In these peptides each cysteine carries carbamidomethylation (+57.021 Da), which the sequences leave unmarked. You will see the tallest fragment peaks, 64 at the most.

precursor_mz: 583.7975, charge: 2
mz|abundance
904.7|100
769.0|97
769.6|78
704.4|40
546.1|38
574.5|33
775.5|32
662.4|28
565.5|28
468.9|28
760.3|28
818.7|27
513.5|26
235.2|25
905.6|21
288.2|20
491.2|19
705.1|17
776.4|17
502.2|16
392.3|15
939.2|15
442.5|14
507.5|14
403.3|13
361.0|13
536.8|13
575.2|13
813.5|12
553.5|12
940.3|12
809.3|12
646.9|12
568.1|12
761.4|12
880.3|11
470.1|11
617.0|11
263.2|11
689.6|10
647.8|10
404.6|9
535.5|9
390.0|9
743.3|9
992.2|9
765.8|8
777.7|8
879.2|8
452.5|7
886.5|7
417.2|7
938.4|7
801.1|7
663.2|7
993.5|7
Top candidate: YVELCVDLR
Probability correct: 0.99
Competing matches: nothing close
Formula: C51H83N13O16S
Intensity explained: 30%
Bond coverage: 5 of 8
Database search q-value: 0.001
Stretches of unproven order: Y1-V2, C5-V6, L8-R9
Peak identities: {"235.2": "a2", "263.2": "b2", "288.2": "y2", "392.3": "b3", "403.3": "y3", "574.5": "prec-H2O^2", "662.4": "y5", "775.5": "y6", "776.4": "y6 iso1", "886.5": "y7-H2O", "904.7": "y7", "905.6": "y7 iso1"}

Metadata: Taxonomy: Oryza sativa. Sample details: material: undifferentiated cultured cells; extract: tryptic digest. enzyme=trypsin. Instrument for these spectra: LTQ Orbitrap. Fragments were measured at unit resolution, so match them within 0.5 m/z.